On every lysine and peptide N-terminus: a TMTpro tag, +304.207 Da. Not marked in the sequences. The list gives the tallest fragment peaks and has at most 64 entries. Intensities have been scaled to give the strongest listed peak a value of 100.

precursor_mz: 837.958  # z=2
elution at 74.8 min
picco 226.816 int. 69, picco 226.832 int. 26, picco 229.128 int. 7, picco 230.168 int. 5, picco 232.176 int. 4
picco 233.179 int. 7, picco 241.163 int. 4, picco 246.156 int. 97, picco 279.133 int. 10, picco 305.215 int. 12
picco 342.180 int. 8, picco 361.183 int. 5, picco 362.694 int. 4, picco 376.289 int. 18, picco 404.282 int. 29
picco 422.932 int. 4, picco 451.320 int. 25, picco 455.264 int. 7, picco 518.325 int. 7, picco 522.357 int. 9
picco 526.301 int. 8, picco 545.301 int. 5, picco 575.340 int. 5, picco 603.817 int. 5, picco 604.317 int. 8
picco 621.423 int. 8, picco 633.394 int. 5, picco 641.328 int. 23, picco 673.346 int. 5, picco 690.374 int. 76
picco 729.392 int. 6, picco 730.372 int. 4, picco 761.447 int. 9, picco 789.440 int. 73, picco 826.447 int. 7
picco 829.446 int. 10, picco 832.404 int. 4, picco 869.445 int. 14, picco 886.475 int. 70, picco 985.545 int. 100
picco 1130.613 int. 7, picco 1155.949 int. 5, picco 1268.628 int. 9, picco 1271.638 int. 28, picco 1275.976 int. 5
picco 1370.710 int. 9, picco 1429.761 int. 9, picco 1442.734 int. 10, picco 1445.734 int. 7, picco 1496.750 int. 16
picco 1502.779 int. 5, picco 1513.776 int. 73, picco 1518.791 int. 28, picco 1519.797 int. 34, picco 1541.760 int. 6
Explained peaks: y2 +AR 246.156, y3 +D 361.183, y5 +LA 545.301, y8 +PPF 886.475, y9 +V 985.545, y12 +NGD 1271.638, b1 +V 404.282, b2 +N 518.325, b3 +G 575.340, b4 +D 690.374, b5 +V 789.440, b8 +PPF 1130.613, b11 +LAD 1429.761, y2-NH3 229.128, y8-NH3 869.445, b4-NH3 673.346, a1 376.289, a5 761.447, p-NH3^2 829.446, internal-PPF 342.180, internal-PPFL 455.264, internal-PPFLA 526.301, internal-PPFLAD 641.328, tag ion 305.215
Potential peptides:
1. VNGDVPPFLADAR	confident, 99%
Modified residues: only the fixed ones
Elemental formula: C69[13C]7H120N18[15N]2O22
Monoisotopic mass: 1673.9062 Da
Intensity explained: 60%
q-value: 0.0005
Precursor neutral mass: 1673.901 Da
Stretches of unproven order: P6-F8, L9-A10, A12-R13

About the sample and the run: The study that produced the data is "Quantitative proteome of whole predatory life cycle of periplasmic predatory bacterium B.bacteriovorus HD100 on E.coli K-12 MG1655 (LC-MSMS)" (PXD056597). The sample was obtained from Bdellovibrio bacteriovorus HD100. Conditions of this sample: strain: HD100 and K-12 MG1655; material: cell pellet; genotype: wild type; medium: Ca/HEPES buffer. Cleavage enzyme: trypsin. The mass spectrometer was Orbitrap Fusion Lumos.